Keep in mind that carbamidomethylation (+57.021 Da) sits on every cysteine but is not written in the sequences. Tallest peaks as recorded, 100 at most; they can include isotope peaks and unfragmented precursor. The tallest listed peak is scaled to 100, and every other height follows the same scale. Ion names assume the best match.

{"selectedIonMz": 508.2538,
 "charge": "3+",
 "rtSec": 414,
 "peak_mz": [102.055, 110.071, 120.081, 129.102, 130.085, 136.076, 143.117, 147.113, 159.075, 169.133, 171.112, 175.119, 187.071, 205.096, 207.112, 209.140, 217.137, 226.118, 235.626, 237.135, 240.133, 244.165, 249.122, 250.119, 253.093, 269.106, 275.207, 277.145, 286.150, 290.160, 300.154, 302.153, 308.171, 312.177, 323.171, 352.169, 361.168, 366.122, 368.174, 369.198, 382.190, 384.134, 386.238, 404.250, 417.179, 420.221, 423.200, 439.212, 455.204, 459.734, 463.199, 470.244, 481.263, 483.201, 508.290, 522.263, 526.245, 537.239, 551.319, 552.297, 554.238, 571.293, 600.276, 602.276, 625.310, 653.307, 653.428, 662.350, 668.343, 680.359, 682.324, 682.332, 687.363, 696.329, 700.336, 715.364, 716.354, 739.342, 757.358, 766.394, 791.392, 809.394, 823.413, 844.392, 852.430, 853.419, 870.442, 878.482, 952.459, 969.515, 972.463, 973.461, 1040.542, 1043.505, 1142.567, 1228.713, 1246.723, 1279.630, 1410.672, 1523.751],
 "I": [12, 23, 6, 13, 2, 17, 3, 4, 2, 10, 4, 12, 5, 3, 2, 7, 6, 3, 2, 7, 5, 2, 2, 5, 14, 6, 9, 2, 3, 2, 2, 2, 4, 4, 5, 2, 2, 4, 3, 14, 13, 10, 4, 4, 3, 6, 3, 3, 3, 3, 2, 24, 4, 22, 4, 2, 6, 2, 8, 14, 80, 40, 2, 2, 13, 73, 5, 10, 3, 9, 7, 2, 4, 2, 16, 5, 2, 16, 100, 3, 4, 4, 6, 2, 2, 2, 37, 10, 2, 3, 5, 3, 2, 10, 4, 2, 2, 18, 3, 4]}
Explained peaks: y1 +R at 175.119; y2 +H at 312.177; y3 +G at 369.198; y4 +T at 470.244; y4^2+ at 235.626; y5 +T at 571.293; y5^2+ at 286.150; y6 +E at 700.336; y7 +G at 757.358; y8 +L at 870.442; y9 +V at 969.515; y10 +A at 1040.542; b2 +HD at 253.093; b3 +M at 384.134; b4 +V at 483.201; b5 +A at 554.238; b6 +V at 653.307; b7 +L at 766.394; b8 +G at 823.413; b9 +E at 952.459; y3-NH3 at 352.169; y5-H2O^2+ at 277.145; y6-H2O at 682.324; y7-H2O at 739.342; y8-H2O at 852.430; y8-NH3 at 853.419; b3-H2O at 366.122; a4 at 455.204; a5 at 526.245; a6 at 625.310; int. VA-CO at 143.117; int. TG at 159.075; int. VA at 171.112; int. GE at 187.071; int. LGE at 300.154; int. MVA at 302.153; int. DMVA at 417.179; imm(E) at 102.055; imm(H) at 110.071
ID: HDMVAVLGETTGHR (confidence 99%)
PTMs: none
Formula: C63H103N21O21S
Monoisotopic mass: 1521.7358 Da
Bond coverage: 12 of 13

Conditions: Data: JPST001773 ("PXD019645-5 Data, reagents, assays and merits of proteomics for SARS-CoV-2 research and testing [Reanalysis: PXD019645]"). The protease here was trypsin. Data were collected on Orbitrap Fusion Lumos.